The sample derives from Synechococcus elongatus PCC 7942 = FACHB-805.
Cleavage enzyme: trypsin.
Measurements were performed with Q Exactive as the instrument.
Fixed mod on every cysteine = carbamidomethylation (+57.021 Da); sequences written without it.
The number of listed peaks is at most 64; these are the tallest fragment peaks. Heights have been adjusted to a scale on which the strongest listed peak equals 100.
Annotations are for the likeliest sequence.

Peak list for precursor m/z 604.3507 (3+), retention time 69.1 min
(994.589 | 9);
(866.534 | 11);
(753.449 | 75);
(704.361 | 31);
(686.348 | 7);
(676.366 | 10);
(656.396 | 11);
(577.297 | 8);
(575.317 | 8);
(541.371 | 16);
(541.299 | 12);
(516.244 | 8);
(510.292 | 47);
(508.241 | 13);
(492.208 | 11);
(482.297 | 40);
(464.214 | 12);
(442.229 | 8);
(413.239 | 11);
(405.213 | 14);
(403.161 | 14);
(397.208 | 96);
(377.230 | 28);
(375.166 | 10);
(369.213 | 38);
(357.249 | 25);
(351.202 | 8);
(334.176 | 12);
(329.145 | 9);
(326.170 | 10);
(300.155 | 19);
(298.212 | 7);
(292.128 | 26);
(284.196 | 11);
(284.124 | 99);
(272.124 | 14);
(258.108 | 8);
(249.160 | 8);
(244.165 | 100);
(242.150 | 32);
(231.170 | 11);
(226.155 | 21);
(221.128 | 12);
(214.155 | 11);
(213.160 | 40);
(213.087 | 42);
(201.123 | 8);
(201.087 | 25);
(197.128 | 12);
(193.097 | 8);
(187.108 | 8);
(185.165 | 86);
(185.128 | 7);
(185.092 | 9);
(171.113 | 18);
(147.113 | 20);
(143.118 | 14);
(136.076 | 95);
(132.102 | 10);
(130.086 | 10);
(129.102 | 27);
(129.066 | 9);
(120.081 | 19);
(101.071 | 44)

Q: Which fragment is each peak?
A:
| m/z | ion |
|---|---|
| 147.113 | y1 |
| 244.165 | y2 |
| 357.249 | y3 |
| 541.371 | y5 |
| 656.396 | y6 |
| 753.449 | y7 |
| 377.230 | y7 2+ |
| 866.534 | y8 |
| 994.589 | y9 |
| 213.160 | b2 |
| 284.196 | b3 |
| 413.239 | b4 |
| 541.299 | b6 |
| 704.361 | b7 |
| 129.102 | y1-H2O |
| 130.086 | y1-NH3 |
| 226.155 | y2-H2O |
| 686.348 | b7-H2O |
| 185.165 | a2 |
| 676.366 | a7 |
| 258.108 | int EAG |
| 272.124 | int AEA |
| 284.124 | int PDA |
| 292.128 | int AGY |
| 298.212 | int ALL |
| 300.155 | int VAE |
| 326.170 | int LPD |
| 329.145 | int AEAG |
| 334.176 | int GYI |
| 397.208 | int LPDA |
| 405.213 | int YIQ |
| 510.292 | int PDALL |
| 101.071 | Imm-Q |
| 136.076 | Imm-Y |

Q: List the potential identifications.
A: LVAEAGYIQLPDALLPK (99%)

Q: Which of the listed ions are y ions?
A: y1, y2, y3, y5, y6, y7, y8 and y9.

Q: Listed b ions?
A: b2, b3, b4, b6 and b7.

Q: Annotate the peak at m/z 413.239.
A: The annotation at m/z 413.239 is b4, which stands for the first 4 residues (LVAE), charge 1+.

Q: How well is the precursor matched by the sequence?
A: We calculate m/z 604.3486, so the error is +3.4 ppm.